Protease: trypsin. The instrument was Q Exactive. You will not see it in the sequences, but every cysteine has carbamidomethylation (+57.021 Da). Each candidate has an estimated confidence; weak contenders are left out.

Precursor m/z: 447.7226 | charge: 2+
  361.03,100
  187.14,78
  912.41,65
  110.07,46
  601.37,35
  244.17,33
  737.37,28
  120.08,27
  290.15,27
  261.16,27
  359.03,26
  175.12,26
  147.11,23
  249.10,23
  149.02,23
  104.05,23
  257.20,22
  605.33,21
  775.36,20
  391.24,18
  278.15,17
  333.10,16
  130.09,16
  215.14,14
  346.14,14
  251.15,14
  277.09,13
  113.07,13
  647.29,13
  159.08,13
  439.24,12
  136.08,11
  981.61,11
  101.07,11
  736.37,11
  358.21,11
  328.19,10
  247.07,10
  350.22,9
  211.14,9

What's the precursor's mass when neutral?
893.431 Da, i.e. (m/z − 1.00728) × 2.

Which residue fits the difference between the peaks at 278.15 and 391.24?
A gap of 113.09 fits leucine or isoleucine (L/I), residue mass 113.08.

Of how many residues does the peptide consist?
Number of residues: 8.

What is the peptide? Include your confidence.
GTMDVLMK
Chance of being right: 99%

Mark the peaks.
147.11 (y1), 278.15 (y2), 391.24 (y3), 605.33 (y5), 736.37 (y6), 159.08 (b2), 130.09 (y1-NH3), 104.05 (imm M)

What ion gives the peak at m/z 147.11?
At m/z 147.11: y1, corresponding to the last residue (K), charge 1+.